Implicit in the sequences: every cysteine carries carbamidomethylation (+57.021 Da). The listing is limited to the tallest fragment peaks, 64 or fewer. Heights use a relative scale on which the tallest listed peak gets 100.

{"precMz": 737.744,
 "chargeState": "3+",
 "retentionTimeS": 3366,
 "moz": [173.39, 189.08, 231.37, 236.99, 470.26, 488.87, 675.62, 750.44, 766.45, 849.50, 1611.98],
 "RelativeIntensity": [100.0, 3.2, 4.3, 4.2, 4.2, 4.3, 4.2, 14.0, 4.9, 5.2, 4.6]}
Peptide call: DLGALLPQPLQDTVFAPLFR, probability 60%
Peak assignments:
m/z 470.26: b5
m/z 750.44: y6
m/z 849.50: y7

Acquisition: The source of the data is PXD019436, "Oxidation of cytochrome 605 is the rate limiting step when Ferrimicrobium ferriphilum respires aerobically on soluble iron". The sample was obtained from Ferrimicrobium acidiphilum DSM 19497. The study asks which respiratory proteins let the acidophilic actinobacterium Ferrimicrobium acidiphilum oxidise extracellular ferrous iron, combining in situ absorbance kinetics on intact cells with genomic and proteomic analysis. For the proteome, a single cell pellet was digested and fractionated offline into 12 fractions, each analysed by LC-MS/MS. The sample: run type: fraction series; strain: DSM 19497; material: cells; fraction: basic reverse phase fraction 07. Digest: trypsin. For these measurements the instrument was Orbitrap Fusion and fragmentation was done by HCD.